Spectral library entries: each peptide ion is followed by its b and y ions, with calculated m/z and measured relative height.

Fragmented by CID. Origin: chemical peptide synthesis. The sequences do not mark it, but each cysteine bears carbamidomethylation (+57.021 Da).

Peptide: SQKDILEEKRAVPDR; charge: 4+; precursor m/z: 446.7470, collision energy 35
175.1190/111 y1;
194.1030/37 y3²⁺;
216.0979/75 b2;
230.1135/5 b4²⁺;
279.1557/4 y5²⁺;
281.1716/49 y7³⁺;
286.6556/13 b5²⁺;
290.1459/10 y2;
324.1858/136 y8³⁺;
343.1976/21 b6²⁺;
344.1928/15 b3;
357.2063/49 y6²⁺;
367.2000/26 y9³⁺;
387.1987/187 y3;
404.8947/181 y10³⁺;
407.7189/26 b7²⁺;
409.8946/62 b10³⁺;
421.2538/284 y7²⁺;
433.5736/678 b11³⁺;
459.2198/160 b4;
466.5964/41 b12³⁺;
472.2402/10 b8²⁺;
480.9317/140 y12³⁺;
485.7751/257 y8²⁺;
486.2671/128 y4;
498.9473/5 b13³⁺;
523.6300/999 y13³⁺;
536.2877/5 b9²⁺;
537.2897/238 b14³⁺;
550.2964/786 y9²⁺;
557.3042/19 y5;
566.3162/27 y14³⁺;
572.3038/217 b5;
606.8384/209 y10²⁺;
614.3383/9 b10²⁺;
649.8568/3 b11²⁺;
663.3804/29 y11²⁺;
685.3879/46 b6;
699.3910/17 b12²⁺;
713.4053/32 y6;
720.8939/89 y12²⁺;
747.9174/1 b13²⁺;
784.9414/1 y13²⁺;
805.4308/1 b14²⁺;
814.4305/39 b7;
841.5002/1 y7;
943.4731/10 b8;
1071.5681/1 b9

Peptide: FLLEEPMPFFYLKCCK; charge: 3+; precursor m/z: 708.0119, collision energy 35
234.0907/10 y3²⁺;
261.1598/61 b2;
298.1382/3 y4²⁺;
307.1435/3 y2;
374.2438/45 b3;
436.2119/9 y6²⁺;
467.1741/8 y3;
503.2864/45 b4;
583.2803/9 y8²⁺;
595.2690/26 y4;
631.8066/34 y9²⁺;
632.3290/75 b5;
697.3269/23 y10²⁺;
729.3818/9 b6;
745.8533/391 y11²⁺;
810.3746/204 y12²⁺;
828.4307/10 b13²⁺;
860.4222/3 b7;
871.4164/8 y6;
874.8959/397 y13²⁺;
908.4460/7 b14²⁺;
931.4379/999 y14²⁺;
957.4750/7 b8;
987.9799/19 y15²⁺;
988.4614/24 b15²⁺;
1018.4849/9 y7;
1104.5435/2 b9;
1165.5533/3 y8;
1251.6118/1 b10;
1262.6061/4 y9;
1527.7593/1 b12;
1619.7419/1 y12;
1861.8685/1 y14

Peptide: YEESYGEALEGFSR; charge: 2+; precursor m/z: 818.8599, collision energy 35
262.1510/62 y2;
293.1132/135 b2;
409.2194/71 y3;
422.1558/141 b3;
466.2408/483 y4;
483.2380/2 y9²⁺;
509.1878/66 b4;
564.7697/9 y10²⁺;
595.2834/514 y5;
608.2856/14 y11²⁺;
672.2512/159 b5;
672.8069/168 y12²⁺;
708.3675/377 y6;
729.2726/60 b6;
737.3282/29 y13²⁺;
779.4046/536 y7;
858.3152/128 b7;
908.4472/181 y8;
929.3523/136 b8;
965.4687/999 y9;
1042.4364/223 b9;
1128.5320/292 y10;
1171.4790/204 b10;
1215.5641/279 y11;
1228.5005/41 b11;
1344.6067/190 y12;
1375.5688/99 b12;
1462.6008/51 b13;
1473.6492/7 y13

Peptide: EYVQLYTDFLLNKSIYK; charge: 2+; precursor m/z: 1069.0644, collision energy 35
310.1761/40 y2;
392.1816/36 b3;
423.2602/76 y3;
510.2922/376 y4;
520.2402/124 b4;
563.3370/55 y9²⁺;
620.8505/272 y10²⁺;
633.3243/142 b5;
638.3872/170 y5;
671.3743/145 y11²⁺;
752.4301/236 y6;
752.9059/324 y12²⁺;
796.3876/179 b6;
809.4480/479 y13²⁺;
814.4219/349 b13²⁺;
857.9380/170 b14²⁺;
865.5142/870 y7;
873.4772/369 y14²⁺;
897.4352/339 b7;
914.4800/233 b15²⁺;
978.5983/554 y8;
1004.5432/999 y16²⁺;
1012.4622/705 b8;
1125.6666/688 y9;
1159.5306/88 b9;
1240.6936/324 y10;
1272.6146/141 b10;
1341.7413/850 y11;
1385.6987/100 b11;
1499.7417/66 b12;
1504.8046/909 y12;
1617.8887/60 y13;
1627.8367/54 b13;
1714.8687/215 b14;
1845.0156/87 y15

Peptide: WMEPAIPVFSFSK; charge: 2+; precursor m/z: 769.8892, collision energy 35
234.1448/3 y2;
318.1271/127 b2;
381.2133/10 y3;
406.2211/6 y7²⁺;
447.1697/328 b3;
462.7631/2 y8²⁺;
468.2453/36 y4;
544.2224/7 b4;
546.8080/82 y10²⁺;
611.3293/68 y11²⁺;
615.2595/63 b5;
615.3137/63 y5;
676.8496/6 y12²⁺;
714.3821/6 y6;
728.3436/346 b6;
811.4349/731 y7;
825.3964/2 b7;
924.4648/70 b8;
924.5189/70 y8;
995.5560/24 y9;
1071.5332/19 b9;
1092.6088/999 y10;
1158.5652/8 b10;
1221.6514/306 y11;
1305.6337/6 b11;
1352.6919/12 y12;
1392.6656/4 b12

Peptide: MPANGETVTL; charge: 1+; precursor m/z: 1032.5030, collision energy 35
300.1376/19 b3;
332.2180/2 y3;
414.1806/95 b4;
433.2657/13 y4;
471.2020/47 b5;
600.2446/290 b6;
619.3297/18 y6;
701.2923/214 b7;
733.3727/95 y7;
800.3607/999 b8;
804.4098/73 y8;
901.4084/685 b9;
901.4625/685 y9

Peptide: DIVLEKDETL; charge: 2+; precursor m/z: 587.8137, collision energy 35
229.1183/419 b2;
233.1496/109 y2;
303.1607/1 y5²⁺;
328.1867/567 b3;
349.7078/1 b6²⁺;
362.1922/9 y3;
367.6820/4 y6²⁺;
407.2213/4 b7²⁺;
441.2708/260 b4;
471.7426/17 b8²⁺;
477.2191/39 y4;
522.2664/310 b9²⁺;
570.3134/305 b5;
605.3141/354 y5;
698.4083/53 b6;
734.3567/783 y6;
813.4352/36 b7;
847.4407/999 y7;
942.4778/299 b8;
946.5092/707 y8;
1043.5255/451 b9;
1059.5933/1 y9

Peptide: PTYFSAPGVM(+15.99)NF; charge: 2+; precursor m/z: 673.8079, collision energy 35
199.1077/10 b2;
280.1292/57 y2;
362.1711/46 b3;
427.1646/260 y3;
509.2395/416 b4;
526.2330/162 y4;
583.2545/71 y5;
596.2715/275 b5;
667.3086/50 b6;
680.3073/999 y6;
751.3444/301 y7;
764.3614/76 b7;
821.3828/46 b8;
838.3763/189 y8;
920.4512/245 b9;
985.4448/40 y9;
1067.4867/107 b10;
1181.5295/62 b11